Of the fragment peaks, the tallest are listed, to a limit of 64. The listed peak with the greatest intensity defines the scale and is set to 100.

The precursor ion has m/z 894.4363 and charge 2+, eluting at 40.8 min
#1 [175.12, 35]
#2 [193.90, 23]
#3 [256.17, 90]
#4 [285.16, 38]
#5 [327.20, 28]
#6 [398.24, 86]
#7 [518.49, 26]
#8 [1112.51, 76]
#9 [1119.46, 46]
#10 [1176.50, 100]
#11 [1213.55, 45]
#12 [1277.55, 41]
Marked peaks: 1176.50: y10, 256.17: b3, 398.24: b5, 1119.46: y9, 1277.55: y11, 175.12: y1, 327.20: b4
Ranking:
1. AAIAALTGPQDEAEQM(ox)R | good, 90%
Modified residues: oxidation on M16 | Chemical formula: C73H122N22O28S | Monoisotopic mass: 1786.8520 Da | Precursor error: +3.4 ppm | Bond coverage: 7 of 16 | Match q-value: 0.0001 | Order taken from the database: A1-I3, P9-M16

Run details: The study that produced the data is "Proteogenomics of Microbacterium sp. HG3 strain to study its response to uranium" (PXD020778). Species sampled: Microbacterium sp. Experimental condition: strain: HG3. Peptides were generated by digestion with trypsin. Measurements were performed with Q Exactive HF as the instrument.